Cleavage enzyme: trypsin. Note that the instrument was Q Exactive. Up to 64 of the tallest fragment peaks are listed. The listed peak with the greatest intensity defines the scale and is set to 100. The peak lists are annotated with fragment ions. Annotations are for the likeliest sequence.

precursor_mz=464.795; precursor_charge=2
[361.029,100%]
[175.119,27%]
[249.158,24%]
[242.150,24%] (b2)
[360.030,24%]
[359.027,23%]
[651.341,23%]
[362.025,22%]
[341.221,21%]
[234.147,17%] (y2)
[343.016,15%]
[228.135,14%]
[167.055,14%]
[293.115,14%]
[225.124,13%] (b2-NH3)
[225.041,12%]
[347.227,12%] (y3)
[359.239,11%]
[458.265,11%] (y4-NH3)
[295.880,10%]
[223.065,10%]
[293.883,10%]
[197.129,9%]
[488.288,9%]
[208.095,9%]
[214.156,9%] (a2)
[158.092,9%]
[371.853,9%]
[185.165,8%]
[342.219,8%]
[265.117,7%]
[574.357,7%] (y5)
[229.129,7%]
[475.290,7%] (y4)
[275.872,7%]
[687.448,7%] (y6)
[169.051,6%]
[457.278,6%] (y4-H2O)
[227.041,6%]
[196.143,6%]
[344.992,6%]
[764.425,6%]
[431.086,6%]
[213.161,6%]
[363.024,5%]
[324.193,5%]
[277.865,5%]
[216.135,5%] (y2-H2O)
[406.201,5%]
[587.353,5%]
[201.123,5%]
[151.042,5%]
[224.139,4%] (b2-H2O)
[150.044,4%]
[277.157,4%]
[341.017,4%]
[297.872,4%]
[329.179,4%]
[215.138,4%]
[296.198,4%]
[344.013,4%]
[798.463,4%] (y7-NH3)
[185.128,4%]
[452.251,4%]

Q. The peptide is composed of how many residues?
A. Residue count: 8.

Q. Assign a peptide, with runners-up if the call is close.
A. LQLVQLSK
Confidence: 99%

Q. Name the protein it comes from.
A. Protein O-glucosyltransferase 3 (POGLUT3, Q7Z4H8), residues 323 to 330.

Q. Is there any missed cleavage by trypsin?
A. Zero missed sites.

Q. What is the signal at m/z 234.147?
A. At m/z 234.147 the ion is y2, which denotes the last 2 residues (SK), charge 1+.